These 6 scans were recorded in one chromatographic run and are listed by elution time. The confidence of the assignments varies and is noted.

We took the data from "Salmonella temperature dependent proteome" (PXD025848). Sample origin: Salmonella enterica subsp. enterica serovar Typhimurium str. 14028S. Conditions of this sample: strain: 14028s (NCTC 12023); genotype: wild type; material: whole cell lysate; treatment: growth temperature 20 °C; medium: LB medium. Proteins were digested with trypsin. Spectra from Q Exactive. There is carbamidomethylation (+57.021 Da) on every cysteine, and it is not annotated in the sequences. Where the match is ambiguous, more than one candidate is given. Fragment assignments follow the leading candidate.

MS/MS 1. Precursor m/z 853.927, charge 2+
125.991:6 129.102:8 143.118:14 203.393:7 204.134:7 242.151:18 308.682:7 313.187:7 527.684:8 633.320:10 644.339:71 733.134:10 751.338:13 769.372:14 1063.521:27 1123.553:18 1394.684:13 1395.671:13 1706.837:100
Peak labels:
- 204.134: y2
- 644.339: y6
- 1123.553: y11
- 633.320: y13 2+
- 1394.684: y14
- 242.151: b3
- 313.187: b4
- 1063.521: b12
- 129.102: y1-H2O
- 143.118: a2
Plausible peptides:
- AVAAEAAGGHLDPQNTGK (strong)
Calculated monoisotopic mass: 1705.8384 Da | Share of listed intensity explained: 52% | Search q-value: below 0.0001

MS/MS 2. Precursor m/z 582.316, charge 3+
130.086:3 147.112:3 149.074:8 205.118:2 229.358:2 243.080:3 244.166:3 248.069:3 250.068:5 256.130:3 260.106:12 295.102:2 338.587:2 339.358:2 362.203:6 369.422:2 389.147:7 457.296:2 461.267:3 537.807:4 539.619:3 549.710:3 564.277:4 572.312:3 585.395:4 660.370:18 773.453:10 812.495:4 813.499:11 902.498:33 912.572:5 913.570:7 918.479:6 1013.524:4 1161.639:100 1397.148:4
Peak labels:
- 147.112: y1
- 362.203: y3
- 461.267: y4
- 660.370: y6
- 773.453: y7
- 902.498: y8
- 130.086: y1-NH3
- 572.312: y5-NH3
- 1013.524: y9-NH3
- 389.147: internal MQE
Plausible peptides:
- AAIEAKMQELAQVSQK (strong)
Calculated monoisotopic mass: 1743.9189 Da | Share of listed intensity explained: 31% | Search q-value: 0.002

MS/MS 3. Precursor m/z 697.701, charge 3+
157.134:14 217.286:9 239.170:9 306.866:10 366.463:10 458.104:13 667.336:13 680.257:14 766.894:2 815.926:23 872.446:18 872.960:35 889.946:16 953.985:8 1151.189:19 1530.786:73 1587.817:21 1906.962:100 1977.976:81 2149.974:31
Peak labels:
- 1530.786: y13
- 872.446: y15 2+
- 1906.962: y16
- 953.985: y16 2+
- 157.134: a2
Plausible peptides:
- IAYNVEAARVEQRTDLDK (weak)

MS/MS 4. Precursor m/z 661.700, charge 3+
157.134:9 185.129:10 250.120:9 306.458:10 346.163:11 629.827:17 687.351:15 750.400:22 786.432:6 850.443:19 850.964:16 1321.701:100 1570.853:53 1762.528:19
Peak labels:
- 750.400: y14 2+
- 1570.853: y15
- 850.443: y16 2+
- 185.129: b2
- 157.134: a2
Plausible peptides:
- ALVEAGVKPCGLGARDTLR (weak)

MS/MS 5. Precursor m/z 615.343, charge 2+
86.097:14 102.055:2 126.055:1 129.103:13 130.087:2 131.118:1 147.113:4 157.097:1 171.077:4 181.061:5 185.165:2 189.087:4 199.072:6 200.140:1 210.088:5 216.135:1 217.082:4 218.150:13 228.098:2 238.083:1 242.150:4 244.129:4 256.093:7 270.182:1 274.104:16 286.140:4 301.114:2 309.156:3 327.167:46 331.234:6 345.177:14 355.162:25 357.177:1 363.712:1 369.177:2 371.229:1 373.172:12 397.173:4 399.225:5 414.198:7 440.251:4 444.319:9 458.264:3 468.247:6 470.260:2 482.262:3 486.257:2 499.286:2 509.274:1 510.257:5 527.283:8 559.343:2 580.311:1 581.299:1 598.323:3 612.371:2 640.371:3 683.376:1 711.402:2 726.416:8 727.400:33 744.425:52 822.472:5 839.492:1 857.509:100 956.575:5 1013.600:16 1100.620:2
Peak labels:
- 147.113: y1
- 218.150: y2
- 331.234: y3
- 444.319: y4
- 559.343: y5
- 744.425: y7
- 857.509: y8
- 956.575: y9
- 1013.600: y10
- 217.082: b2
- 274.104: b3
- 373.172: b4
- 486.257: b5
- 129.103: y1-H2O
- 130.087: y1-NH3
- 200.140: y2-H2O
- 726.416: y7-H2O
- 727.400: y7-NH3
- 363.712: y7-H2O 2+
- 839.492: y8-H2O
- 199.072: b2-H2O
- 256.093: b3-H2O
- 355.162: b4-H2O
- 468.247: b5-H2O
- 102.055: a1
- 189.087: a2
- 345.177: a4
- 458.264: a5
- 157.097: internal GV
- 242.150: internal IQ
- 244.129: internal SGV
- 270.182: internal GVI
- 286.140: internal GDL
- 301.114: internal QGD
- 399.225: internal GDLI
- 414.198: internal IQGD
- 86.097: immonium L/I
Plausible peptides:
- ESGVIQGDLIAK (very strong)
Calculated monoisotopic mass: 1228.6663 Da | Share of listed intensity explained: 77% | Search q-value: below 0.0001

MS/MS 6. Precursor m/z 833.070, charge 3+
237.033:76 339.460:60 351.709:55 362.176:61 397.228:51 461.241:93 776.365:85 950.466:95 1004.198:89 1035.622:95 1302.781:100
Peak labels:
- 776.365: y7
- 950.466: y17 2+
- 362.176: b3
- 461.241: b4
Plausible peptides:
- DVFVHFSAIQNDGYKSLDEGQK (weak)